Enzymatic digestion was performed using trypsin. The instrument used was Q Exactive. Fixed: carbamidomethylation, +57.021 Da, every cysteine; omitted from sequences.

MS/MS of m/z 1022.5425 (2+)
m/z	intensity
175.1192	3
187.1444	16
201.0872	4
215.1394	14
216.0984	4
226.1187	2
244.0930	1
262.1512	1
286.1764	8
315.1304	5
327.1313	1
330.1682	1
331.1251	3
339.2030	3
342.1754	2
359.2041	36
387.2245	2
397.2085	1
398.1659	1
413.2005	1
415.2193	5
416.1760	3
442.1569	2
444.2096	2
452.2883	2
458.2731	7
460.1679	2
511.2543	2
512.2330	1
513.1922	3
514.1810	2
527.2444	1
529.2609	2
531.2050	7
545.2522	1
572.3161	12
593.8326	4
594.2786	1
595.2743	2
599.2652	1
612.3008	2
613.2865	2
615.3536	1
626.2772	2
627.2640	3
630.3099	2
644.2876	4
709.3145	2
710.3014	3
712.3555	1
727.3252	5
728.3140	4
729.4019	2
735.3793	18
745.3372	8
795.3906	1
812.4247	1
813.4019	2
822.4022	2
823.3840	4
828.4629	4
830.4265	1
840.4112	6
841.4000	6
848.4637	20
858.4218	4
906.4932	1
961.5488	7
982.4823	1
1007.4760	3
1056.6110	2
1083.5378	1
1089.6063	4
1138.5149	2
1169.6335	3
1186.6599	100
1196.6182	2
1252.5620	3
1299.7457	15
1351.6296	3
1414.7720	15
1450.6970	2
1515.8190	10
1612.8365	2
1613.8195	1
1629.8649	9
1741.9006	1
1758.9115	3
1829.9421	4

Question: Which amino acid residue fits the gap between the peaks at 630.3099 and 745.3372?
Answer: They sit 115.0273 apart, and that matches aspartate (D) (residue mass 115.0269).

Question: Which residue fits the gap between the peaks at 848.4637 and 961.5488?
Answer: The gap comes to 113.0851. The residue that fits is leucine or isoleucine (L/I), residue mass 113.0841.

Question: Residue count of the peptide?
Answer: The peptide has 18 residues.

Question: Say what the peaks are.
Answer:
y1: 175.1192
a2: 187.1444
AE internal: 201.0872
b2: 215.1394
NT internal: 216.0984
PQ internal: 226.1187
EN internal: 244.0930
y2: 262.1512
b3: 286.1764
AEN internal: 315.1304
TDL internal: 330.1682
NTD internal: 331.1251
LPQ internal: 339.2030
y3-NH3: 342.1754
y3: 359.2041
a4: 387.2245
b4-H2O: 397.2085
b4: 415.2193
AENT internal: 416.1760
NTDL internal: 444.2096
LPQI internal: 452.2883
y4: 458.2731
ENTD internal: 460.1679
b5-H2O: 511.2543
b5-NH3: 512.2330
b5: 529.2609
y5: 572.3161
y10^2: 593.8326
b6-H2O: 612.3008
b6-NH3: 613.2865
PQILY internal: 615.3536
b6: 630.3099
b7-H2O: 727.3252
b7-NH3: 728.3140
PQILYN internal: 729.4019
y6: 735.3793
b7: 745.3372
a8: 830.4265
b8-H2O: 840.4112
b8-NH3: 841.4000
y7: 848.4637
b8: 858.4218
y8: 961.5488
b10: 1083.5378
y9: 1089.6063
y10-NH3: 1169.6335
y10: 1186.6599
b11: 1196.6182
y11: 1299.7457
y12: 1414.7720
y13: 1515.8190
y14-NH3: 1612.8365
y14-NH3 iso1: 1613.8195
y14: 1629.8649
y15: 1758.9115
y16: 1829.9421

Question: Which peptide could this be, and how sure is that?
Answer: TIAENTDLPQILYNVPSR
Estimated probability: 99%

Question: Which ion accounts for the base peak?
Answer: The peak at m/z 1186.6599 comes from y10, that is, the last 10 residues (PQILYNVPSR), charge 1+.